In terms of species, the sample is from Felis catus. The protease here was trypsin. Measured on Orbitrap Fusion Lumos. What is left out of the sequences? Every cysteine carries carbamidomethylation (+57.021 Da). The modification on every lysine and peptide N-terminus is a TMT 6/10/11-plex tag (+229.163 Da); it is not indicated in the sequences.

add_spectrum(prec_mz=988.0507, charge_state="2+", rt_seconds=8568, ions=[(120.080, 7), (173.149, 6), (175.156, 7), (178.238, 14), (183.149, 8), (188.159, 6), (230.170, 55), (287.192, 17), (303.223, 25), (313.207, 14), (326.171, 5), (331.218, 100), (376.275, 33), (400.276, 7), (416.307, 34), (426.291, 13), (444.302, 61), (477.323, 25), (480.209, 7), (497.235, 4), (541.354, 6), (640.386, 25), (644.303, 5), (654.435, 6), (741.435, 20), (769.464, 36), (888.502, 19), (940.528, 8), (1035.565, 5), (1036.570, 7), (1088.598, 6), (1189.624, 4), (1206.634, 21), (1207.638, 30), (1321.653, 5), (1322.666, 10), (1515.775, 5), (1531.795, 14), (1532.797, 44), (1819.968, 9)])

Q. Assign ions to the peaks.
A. b1 (331.218), b2 (444.302), intact tag (230.170), b5 (769.464), a2 (416.307), y1 (376.275), y8 isotope (1207.638), y2 (477.323), y3 (640.386), a1 (303.223), y8 (1206.634), y4 (741.435), y5 (888.502), y11 (1531.795), b2-H2O (426.291), b7 (940.528), imm. F (120.080), b3 (541.354), b4 (654.435), PIDGNF internal (644.303), y9 (1321.653), PID internal (326.171), y6 (1035.565), PIDGN internal (497.235)

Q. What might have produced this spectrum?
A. TIPIDGNFFTYTK, probability 99%

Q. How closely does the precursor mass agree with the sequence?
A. Referenced to the computed m/z of 988.0507, the error is 0.0 ppm.